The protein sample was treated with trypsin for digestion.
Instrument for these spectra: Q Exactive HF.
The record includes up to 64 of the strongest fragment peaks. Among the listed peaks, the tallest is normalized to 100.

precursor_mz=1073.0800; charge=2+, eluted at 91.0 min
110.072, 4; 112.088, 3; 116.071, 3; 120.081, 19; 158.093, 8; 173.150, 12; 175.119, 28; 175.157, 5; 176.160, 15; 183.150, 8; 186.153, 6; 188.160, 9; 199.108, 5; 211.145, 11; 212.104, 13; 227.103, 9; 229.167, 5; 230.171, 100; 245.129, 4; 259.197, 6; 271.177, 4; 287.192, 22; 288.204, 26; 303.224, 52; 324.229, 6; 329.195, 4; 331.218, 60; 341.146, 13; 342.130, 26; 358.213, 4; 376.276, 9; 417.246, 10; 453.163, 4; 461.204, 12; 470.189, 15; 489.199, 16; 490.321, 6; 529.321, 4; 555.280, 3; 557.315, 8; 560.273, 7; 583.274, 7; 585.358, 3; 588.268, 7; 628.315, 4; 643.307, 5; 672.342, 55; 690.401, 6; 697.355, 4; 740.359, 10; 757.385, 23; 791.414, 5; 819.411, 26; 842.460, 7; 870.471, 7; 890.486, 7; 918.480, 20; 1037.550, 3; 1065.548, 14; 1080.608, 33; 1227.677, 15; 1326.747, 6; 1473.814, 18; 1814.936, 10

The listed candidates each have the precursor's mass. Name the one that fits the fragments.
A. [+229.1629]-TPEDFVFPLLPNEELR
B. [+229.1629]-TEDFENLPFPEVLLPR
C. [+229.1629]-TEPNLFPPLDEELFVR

A.

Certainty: very strong
Annotation:
- imm(R-NH3), 112.088
- imm(F), 120.081
- y1-NH3, 158.093
- y1, 175.119
- int. PL-CO, 183.150
- int. PE-CO, 199.108
- int. PL, 211.145
- int. PN, 212.104
- int. PE, 227.103
- tag ion, 230.171
- int. FP, 245.129
- y2-NH3, 271.177
- y2, 288.204
- a1, 303.224
- int. PLL, 324.229
- b1, 331.218
- int. PNE, 341.146
- int. PED, 342.130
- int. FPL, 358.213
- y3, 417.246
- int. PNEE, 470.189
- int. PEDF, 489.199
- a3, 529.321
- b3, 557.315
- int. PNEEL, 583.274
- int. PEDFV, 588.268
- y5-NH3, 643.307
- b4, 672.342
- y6-NH3, 740.359
- y6, 757.385
- a5, 791.414
- b5, 819.411
- y7, 870.471
- a6, 890.486
- b6, 918.480
- a7, 1037.550
- b7, 1065.548
- y9, 1080.608
- y10, 1227.677
- y11, 1326.747
- y12, 1473.814
- y15, 1814.936